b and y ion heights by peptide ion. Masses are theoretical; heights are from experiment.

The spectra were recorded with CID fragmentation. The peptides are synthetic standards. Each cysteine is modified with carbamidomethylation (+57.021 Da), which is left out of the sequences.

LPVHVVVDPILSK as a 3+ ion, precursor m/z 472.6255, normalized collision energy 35
#1 174.118  1 y3²⁺
#2 230.660  1 y4²⁺
#3 279.186  1 y5²⁺
#4 372.742  13 b7²⁺
#5 386.234  5 y7²⁺
#6 435.768  88 y8²⁺
#7 447.271  15 b4
#8 460.313  7 y4
#9 478.782  3 b9²⁺
#10 485.303  4 y9²⁺
#11 535.324  2 b10²⁺
#12 546.340  33 b5
#13 553.832  9 y10²⁺
#14 557.366  100 y5
#15 591.866  2 b11²⁺
#16 603.366  30 y11²⁺
#17 635.382  1 b12²⁺
#18 645.408  36 b6
#19 651.893  6 y12²⁺
#20 672.393  56 y6
#21 744.477  11 b7
#22 771.461  69 y7
#23 859.504  15 b8
#24 870.529  15 y8
#25 956.556  2 b9
#26 969.598  7 y9
#27 1069.641  2 b10
#28 1106.657  1 y10
#29 1182.724  1 b11
#30 1205.725  1 y11

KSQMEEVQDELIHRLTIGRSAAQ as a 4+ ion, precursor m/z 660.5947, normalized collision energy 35
#1 216.134  2 b2
#2 218.114  1 y2
#3 238.120  1 b4²⁺
#4 289.151  1 y3
#5 295.156  1 y6²⁺
#6 344.193  1 b3
#7 351.698  1 y7²⁺
#8 358.212  2 y10³⁺
#9 367.163  3 b6²⁺
#10 376.183  1 y4
#11 403.899  6 y11³⁺
#12 441.593  6 y12³⁺
#13 475.233  4 b4
#14 479.288  4 y13³⁺
#15 480.726  2 b8²⁺
#16 522.302  10 y14³⁺
#17 523.252  2 b13³⁺
#18 532.284  2 y5
#19 536.815  11 y10²⁺
#20 538.240  9 b9²⁺
#21 560.644  6 y15³⁺
#22 575.286  11 b14³⁺
#23 589.305  14 y6
#24 603.331  22 y16³⁺
#25 604.276  20 b5
#26 605.344  58 y11²⁺
#27 612.981  17 b15³⁺
#28 636.353  15 y17³⁺
#29 646.663  28 b16³⁺
#30 679.368  4 y18³⁺
#31 684.358  2 b17³⁺
#32 702.389  11 y7
#33 703.365  5 b18³⁺
#34 718.428  45 y13²⁺
#35 722.382  5 y19³⁺
#36 733.319  29 b6
#37 755.399  2 b19³⁺
#38 782.950  16 y14²⁺
#39 784.375  13 b13²⁺
#40 784.409  13 b20³⁺
#41 803.437  20 y8
#42 808.088  7 b21³⁺
#43 831.767  65 b22³⁺
#44 832.387  100 b7
#45 837.759  93 y22³⁺
#46 840.463  90 y15²⁺
#47 862.425  5 b14²⁺
#48 904.492  38 y16²⁺
#49 916.521  7 y9
#50 918.967  15 b15²⁺
#51 954.026  5 y17²⁺
#52 960.445  8 b8
#53 969.491  2 b16²⁺
#54 1018.548  5 y18²⁺
#55 1026.033  2 b17²⁺
#56 1054.544  1 b18²⁺
#57 1072.622  1 y10
#58 1075.472  7 b9
#59 1083.069  2 y19²⁺
#60 1132.594  1 b19²⁺
#61 1148.589  9 y20²⁺
#62 1176.110  1 b20²⁺
#63 1204.515  5 b10
#64 1212.619  1 y21²⁺
#65 1317.599  2 b11
#66 1430.683  1 b12

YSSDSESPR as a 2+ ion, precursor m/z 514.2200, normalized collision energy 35
#1 175.119  23 y1
#2 251.103  27 b2
#3 272.172  13 y2
#4 288.143  3 y5²⁺
#5 338.135  3 b3
#6 345.656  3 y6²⁺
#7 359.204  27 y3
#8 389.172  34 y7²⁺
#9 432.688  8 y8²⁺
#10 453.162  14 b4
#11 488.246  27 y4
#12 540.194  6 b5
#13 575.278  23 y5
#14 669.236  12 b6
#15 690.305  20 y6
#16 756.268  6 b7
#17 777.337  100 y7
#18 853.321  14 b8
#19 864.369  17 y8

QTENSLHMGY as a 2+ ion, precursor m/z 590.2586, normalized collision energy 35
#1 182.081  23 y1
#2 230.114  7 b2
#3 239.103  20 y2
#4 354.163  1 y6²⁺
#5 359.156  5 b3
#6 370.143  38 y3
#7 405.691  9 b7²⁺
#8 411.184  5 y7²⁺
#9 471.211  10 b8²⁺
#10 473.199  11 b4
#11 475.705  11 y8²⁺
#12 499.722  49 b9²⁺
#13 507.202  100 y4
#14 526.229  20 y9²⁺
#15 560.231  17 b5
#16 620.286  53 y5
#17 673.315  6 b6
#18 707.318  49 y6
#19 810.374  14 b7
#20 821.361  29 y7
#21 941.415  4 b8
#22 950.404  26 y8
#23 998.436  14 b9
#24 1051.451  7 y9

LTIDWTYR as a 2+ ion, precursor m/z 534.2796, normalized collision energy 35
#1 175.119  1 y1
#2 215.139  22 b2
#3 313.158  1 y4²⁺
#4 328.223  1 b3
#5 338.182  8 y2
#6 427.214  16 y6²⁺
#7 439.230  15 y3
#8 443.250  14 b4
#9 477.738  3 y7²⁺
#10 625.309  23 y4
#11 629.329  5 b5
#12 730.377  3 b6
#13 740.336  53 y5
#14 853.420  100 y6
#15 893.440  1 b7
#16 954.468  9 y7

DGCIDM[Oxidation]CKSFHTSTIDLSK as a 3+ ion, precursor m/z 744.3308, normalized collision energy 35
#1 234.145  6 y2
#2 288.174  1 y5²⁺
#3 333.086  36 b3
#4 347.229  46 y3
#5 382.213  1 y7²⁺
#6 446.170  5 b4
#7 462.256  6 y4
#8 498.683  2 b8²⁺
#9 501.267  22 y9²⁺
#10 542.199  2 b9²⁺
#11 561.197  9 b5
#12 574.801  4 y10²⁺
#13 575.340  8 y5
#14 618.317  17 y11²⁺
#15 676.388  12 y6
#16 682.364  11 y12²⁺
#17 684.263  22 b11²⁺
#18 708.233  11 b6
#19 734.786  21 b12²⁺
#20 762.380  12 y13²⁺
#21 763.420  35 y7
#22 778.302  4 b13²⁺
#23 828.826  4 b14²⁺
#24 835.897  47 y14²⁺
#25 864.467  65 y8
#26 868.263  5 b7
#27 885.368  28 b15²⁺
#28 893.411  91 y15²⁺
#29 942.882  100 b16²⁺
#30 949.953  55 y16²⁺
#31 996.358  6 b8
#32 999.424  16 b17²⁺
#33 1001.526  17 y9
#34 1029.968  6 y17²⁺
#35 1042.940  18 b18²⁺
#36 1058.479  1 y18²⁺
#37 1083.390  2 b9
#38 1148.595  3 y10
#39 1230.459  12 b10
#40 1235.627  4 y11
#41 1363.722  2 y12
#42 1367.518  1 b11
#43 1468.565  1 b12
#44 1555.597  1 b13